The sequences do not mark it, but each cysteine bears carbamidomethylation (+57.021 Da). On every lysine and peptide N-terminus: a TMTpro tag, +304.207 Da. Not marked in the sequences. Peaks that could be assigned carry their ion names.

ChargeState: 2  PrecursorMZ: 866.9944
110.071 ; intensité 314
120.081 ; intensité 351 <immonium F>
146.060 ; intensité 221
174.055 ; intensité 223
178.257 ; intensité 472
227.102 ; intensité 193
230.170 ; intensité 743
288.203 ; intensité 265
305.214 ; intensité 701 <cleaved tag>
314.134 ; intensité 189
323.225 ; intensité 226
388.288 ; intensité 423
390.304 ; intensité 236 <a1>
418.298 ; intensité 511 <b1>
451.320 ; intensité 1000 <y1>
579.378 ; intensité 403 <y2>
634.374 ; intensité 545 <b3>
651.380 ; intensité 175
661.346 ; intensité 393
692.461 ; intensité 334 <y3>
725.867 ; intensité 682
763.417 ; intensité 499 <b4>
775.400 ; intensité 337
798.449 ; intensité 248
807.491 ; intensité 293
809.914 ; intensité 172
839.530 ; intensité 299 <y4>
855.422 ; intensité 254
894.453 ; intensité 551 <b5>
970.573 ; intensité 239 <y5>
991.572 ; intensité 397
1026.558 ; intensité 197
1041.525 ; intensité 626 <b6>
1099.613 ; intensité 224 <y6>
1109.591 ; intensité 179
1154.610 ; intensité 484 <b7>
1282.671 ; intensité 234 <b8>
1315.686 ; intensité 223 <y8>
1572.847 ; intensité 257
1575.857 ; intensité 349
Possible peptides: {"LTDEMFLQK": 0.99}
PTMs: only the fixed ones
Share of listed intensity explained: 51%
Bond coverage: 7 of 8
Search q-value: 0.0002
From protein: Protein phosphatase 1F (Ppm1f, Q8CGA0)
Location: 234-242
Measured neutral mass: 1731.974 Da
Order not shown by the fragments: T2-D3

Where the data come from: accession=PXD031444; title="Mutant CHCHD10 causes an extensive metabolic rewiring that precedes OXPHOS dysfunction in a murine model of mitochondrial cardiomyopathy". Sampled organism(s): Mus musculus. Recorded for this sample: material: heart. For digestion, trypsin was used. For these measurements the instrument was Orbitrap Fusion Lumos and fragmentation was done by HCD.